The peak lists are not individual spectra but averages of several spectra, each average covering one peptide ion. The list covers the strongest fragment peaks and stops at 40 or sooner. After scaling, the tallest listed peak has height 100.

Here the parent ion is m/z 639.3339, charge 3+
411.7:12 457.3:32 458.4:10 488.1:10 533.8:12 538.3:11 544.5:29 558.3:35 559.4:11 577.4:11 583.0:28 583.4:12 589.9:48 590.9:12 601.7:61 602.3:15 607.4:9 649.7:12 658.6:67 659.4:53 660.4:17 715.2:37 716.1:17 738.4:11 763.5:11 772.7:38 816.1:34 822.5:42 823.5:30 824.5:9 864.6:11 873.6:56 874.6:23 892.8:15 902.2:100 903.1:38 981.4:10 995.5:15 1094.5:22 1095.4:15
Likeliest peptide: IGDSDIHGSLVYTTGKPR - 0.99
PTMs: none | Elemental formula: C83H134N24O28 | Theoretical neutral mass: 1914.9799 Da | Cleavages seen: 12 of 17 | Protein: AsmA family protein YhjG (yhjG, P37645)
Peak identities: y17^2 = 902.2, y12^2 = 658.6, y17^3 = 601.7, y16^2 = 873.6, y6 = 659.4, y11^2 = 589.9, y7 = 822.5, y14^2 = 772.7, y13^2 = 715.2, y5 = 558.3, y15^2 = 816.1, y4 = 457.3, y15^3 = 544.5, b11 = 1094.5, y6 13C = 660.4, b11 13C = 1095.4, b10 = 995.5, y7^2 = 411.7, y5 13C = 559.4, y14-H2O^2 = 763.5, b7 = 738.4, y16-H2O^2 = 864.6, b5 = 488.1, y4 13C = 458.4

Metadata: Sample organism: Escherichia coli. Fragmentation was carried out by CID. MS2 resolution: low (0.5 m/z tolerance).